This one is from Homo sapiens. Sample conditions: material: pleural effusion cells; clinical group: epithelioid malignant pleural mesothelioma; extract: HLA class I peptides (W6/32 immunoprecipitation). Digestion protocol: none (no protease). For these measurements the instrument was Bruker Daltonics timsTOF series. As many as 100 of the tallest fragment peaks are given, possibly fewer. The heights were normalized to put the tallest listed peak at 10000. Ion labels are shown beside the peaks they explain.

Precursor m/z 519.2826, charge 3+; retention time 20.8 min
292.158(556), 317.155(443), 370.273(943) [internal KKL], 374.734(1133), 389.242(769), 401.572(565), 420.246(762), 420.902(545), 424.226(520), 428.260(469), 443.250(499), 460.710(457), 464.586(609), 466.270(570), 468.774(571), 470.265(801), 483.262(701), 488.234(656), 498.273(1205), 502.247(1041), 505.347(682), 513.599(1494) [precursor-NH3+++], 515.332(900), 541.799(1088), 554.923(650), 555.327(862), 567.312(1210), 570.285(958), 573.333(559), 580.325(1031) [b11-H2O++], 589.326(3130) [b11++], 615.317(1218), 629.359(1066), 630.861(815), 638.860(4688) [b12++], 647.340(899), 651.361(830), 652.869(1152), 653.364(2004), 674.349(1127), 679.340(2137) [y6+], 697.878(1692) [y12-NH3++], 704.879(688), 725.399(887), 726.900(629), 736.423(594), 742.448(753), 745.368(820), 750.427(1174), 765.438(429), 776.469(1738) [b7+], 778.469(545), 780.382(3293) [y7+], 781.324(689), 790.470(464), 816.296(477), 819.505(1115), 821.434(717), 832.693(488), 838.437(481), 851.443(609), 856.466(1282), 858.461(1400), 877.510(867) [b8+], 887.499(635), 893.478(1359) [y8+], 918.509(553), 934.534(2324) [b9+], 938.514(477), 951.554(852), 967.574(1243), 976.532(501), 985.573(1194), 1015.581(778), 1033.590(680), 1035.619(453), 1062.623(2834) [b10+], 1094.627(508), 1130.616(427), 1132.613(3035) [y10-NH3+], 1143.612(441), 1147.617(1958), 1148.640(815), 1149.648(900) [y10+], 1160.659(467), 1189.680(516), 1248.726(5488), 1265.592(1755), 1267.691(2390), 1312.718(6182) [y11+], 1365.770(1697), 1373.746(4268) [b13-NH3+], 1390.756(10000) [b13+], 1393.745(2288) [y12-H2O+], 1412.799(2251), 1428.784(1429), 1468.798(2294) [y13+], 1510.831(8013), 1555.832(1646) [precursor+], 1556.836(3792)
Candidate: SGVYKKLTGKDVNF (confident)
Chemical formula: C71H114N18O21
Protein: Small ribosomal subunit protein eS7 (RPS7, P62081)
Measured neutral mass: 1554.826 Da
Order not shown by the fragments: G2-V3